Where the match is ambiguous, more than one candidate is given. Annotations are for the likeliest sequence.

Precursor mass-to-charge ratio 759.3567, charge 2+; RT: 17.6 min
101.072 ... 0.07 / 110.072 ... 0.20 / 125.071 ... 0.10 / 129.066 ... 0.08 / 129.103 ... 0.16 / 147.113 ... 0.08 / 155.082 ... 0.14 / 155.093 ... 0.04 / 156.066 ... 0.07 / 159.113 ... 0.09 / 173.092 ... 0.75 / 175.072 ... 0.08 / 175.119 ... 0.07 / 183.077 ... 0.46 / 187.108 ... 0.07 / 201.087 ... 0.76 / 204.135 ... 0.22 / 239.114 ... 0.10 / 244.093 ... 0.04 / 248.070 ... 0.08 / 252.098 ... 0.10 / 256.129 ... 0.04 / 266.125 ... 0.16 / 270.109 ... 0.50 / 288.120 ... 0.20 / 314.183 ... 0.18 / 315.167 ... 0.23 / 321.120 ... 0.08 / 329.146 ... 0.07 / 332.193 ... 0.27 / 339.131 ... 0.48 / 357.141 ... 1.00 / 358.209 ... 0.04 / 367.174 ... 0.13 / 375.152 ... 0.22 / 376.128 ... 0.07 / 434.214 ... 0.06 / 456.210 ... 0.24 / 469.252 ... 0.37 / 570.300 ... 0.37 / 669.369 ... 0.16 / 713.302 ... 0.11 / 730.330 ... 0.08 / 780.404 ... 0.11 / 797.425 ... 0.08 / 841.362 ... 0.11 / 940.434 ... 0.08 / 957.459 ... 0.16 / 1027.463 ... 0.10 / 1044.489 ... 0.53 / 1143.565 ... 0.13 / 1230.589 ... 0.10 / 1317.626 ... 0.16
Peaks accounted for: 147.113: y1+; 204.135: y2+; 332.193: y3+; 469.252: y4+; 570.300: y5+; 669.369: y6+; 797.425: y7+; 957.459: y8+; 1044.489: y9+; 1143.565: y10+; 1230.589: y11+; 1317.626: y12+; 201.087: b2+; 288.120: b3+; 375.152: b4+; 129.103: y1-H2O+; 187.108: y2-NH3+; 314.183: y3-H2O+; 315.167: y3-NH3+; 780.404: y7-NH3+; 940.434: y8-NH3+; 1027.463: y9-NH3+; 183.077: b2-H2O+; 270.109: b3-H2O+; 357.141: b4-H2O+; 456.210: b5-H2O+; 173.092: a2+; 175.072: int(SS); 239.114: int(TH); 248.070: int(SC(cam)); 266.125: int(HQ); 367.174: int(THQ); 376.128: int(SC(cam)Q); 101.072: immonium Q; 110.072: immonium H
Match: (+26)-SSSSVSC(cam)QVTHQGK (probable)
PTMs: an acetaldehyde adduct on the N-terminus and carbamidomethylation on C7; Calculated mass: 1516.6940 Da; Mass error: +3.2 ppm; Share of listed intensity explained: 83%; Bond coverage: 12 of 13; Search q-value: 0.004; Source protein: Immmunoglobulin lambda light chain variable region (IGL, A0A0A1E6M0); Residues: 212-225; Organism: Equus caballus; Order taken from the database: S1-S2

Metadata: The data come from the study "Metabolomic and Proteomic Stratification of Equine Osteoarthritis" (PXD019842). The sample under study is from Equus caballus. The sample: material: synovial fluid; extract: native (no depletion). Digestion protease: trypsin. Run on Q Exactive.